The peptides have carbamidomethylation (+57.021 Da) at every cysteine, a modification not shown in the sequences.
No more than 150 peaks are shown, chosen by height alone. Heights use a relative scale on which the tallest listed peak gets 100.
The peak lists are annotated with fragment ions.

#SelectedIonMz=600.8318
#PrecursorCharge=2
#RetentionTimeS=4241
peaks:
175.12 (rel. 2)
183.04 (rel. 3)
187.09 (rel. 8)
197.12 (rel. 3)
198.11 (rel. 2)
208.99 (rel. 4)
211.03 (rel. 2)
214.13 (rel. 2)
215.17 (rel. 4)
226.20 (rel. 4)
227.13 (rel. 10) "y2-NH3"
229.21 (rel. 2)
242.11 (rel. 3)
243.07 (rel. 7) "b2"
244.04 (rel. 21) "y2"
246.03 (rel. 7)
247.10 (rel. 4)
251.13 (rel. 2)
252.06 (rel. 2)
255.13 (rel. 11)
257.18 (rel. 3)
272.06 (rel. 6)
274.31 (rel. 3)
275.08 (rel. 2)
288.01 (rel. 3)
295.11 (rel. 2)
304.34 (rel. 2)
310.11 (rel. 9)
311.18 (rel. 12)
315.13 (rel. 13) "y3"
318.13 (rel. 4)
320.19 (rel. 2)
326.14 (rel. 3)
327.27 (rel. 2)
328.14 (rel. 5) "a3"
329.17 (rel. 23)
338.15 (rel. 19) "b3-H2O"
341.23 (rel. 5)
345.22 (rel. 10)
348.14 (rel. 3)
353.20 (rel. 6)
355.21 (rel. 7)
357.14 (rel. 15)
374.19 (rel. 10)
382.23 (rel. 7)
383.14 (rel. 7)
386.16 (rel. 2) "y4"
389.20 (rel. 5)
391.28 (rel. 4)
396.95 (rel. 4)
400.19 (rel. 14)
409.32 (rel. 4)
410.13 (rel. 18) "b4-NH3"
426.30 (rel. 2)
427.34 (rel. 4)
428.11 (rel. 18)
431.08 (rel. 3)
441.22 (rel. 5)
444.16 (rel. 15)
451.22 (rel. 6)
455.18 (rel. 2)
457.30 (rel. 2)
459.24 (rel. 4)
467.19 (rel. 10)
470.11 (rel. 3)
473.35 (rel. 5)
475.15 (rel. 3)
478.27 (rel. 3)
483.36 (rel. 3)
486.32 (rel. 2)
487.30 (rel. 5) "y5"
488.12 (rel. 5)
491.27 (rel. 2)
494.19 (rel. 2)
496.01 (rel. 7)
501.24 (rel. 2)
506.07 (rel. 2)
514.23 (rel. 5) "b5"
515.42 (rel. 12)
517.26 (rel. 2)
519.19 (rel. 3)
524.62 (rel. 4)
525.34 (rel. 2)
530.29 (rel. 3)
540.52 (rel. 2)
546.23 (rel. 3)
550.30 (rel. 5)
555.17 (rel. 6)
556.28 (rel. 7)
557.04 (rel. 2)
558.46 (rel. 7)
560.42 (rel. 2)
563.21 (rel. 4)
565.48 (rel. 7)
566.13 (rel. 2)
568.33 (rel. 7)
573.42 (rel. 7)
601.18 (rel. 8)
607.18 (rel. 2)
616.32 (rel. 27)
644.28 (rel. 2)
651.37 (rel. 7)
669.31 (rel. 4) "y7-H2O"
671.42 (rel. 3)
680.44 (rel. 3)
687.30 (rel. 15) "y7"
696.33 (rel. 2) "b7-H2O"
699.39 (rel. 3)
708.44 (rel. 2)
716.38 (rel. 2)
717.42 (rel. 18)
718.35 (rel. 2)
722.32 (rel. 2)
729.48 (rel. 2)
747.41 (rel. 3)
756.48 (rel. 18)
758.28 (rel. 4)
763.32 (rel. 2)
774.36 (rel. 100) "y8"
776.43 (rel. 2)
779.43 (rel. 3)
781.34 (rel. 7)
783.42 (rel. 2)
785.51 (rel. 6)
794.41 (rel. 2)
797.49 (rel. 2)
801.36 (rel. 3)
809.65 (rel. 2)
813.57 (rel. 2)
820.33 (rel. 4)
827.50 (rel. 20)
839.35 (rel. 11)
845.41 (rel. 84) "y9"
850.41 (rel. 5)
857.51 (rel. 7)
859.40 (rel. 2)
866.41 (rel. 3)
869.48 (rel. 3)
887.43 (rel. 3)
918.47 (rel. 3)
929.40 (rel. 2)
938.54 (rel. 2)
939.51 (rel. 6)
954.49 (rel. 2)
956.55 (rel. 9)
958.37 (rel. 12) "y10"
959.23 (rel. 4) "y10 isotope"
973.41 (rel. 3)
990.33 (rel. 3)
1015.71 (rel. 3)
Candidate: ELLASEATAAPK [0.99]
Molecular formula: C52H89N13O19
Calculated monoisotopic mass: 1199.6398 Da
Intensity explained: 33%
Bonds covered: 8 of 11
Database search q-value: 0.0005
Neutral mass: 1199.649 Da
Residues the ladder does not order: E1-L2, E6-A7, P11-K12

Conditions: Sample organism: Leishmania donovani. Deep proteome profiling of Leishmania donovani HU3 promastigotes used for proteogenomic re-annotation of the genome, including new protein-coding genes, N-terminal extensions and post-translational modifications. A single cultured sample was digested by different procedures (S-Trap or in-gel, trypsin or chymotrypsin) and analysed by LC-MS/MS; there are no experimental groups. Recorded for this sample: strain: HU3; material: promastigote cells; time: mid-logarithmic growth phase; medium: RPMI with 10% fetal bovine serum and hemin. For digestion, trypsin was used. Recorded on LTQ Orbitrap Velos. MS2 resolution: low (0.5 m/z tolerance).